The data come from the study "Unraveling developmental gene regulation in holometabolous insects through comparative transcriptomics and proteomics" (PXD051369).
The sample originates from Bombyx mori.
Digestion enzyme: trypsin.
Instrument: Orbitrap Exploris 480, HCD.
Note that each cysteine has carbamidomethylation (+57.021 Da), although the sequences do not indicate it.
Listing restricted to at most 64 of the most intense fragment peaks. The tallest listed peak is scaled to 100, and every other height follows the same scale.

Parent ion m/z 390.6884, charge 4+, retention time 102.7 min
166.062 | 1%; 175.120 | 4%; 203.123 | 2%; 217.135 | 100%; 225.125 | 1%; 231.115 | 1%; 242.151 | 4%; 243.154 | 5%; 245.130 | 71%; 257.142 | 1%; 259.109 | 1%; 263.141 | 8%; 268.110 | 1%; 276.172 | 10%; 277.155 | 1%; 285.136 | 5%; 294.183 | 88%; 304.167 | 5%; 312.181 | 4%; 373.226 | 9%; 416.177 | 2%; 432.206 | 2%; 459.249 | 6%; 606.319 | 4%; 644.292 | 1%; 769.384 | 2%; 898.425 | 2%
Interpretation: FFHMVEYFFHR
Reliability: 90%
Mods: none | Calculated mass: 1558.7180 Da | Explained intensity: 7% | Backbone bonds with an ion: 7 of 10 | Protein: glutamate dehydrogenase [NAD(P)(+)] (692939, Q2F5R4) | Species: Bombyx mori | Neutral mass: 1558.724 Da
Peaks accounted for:
459.249,y3
175.120,y1
312.181,y2
606.319,y4
432.206,b3
898.425,y6
769.384,y5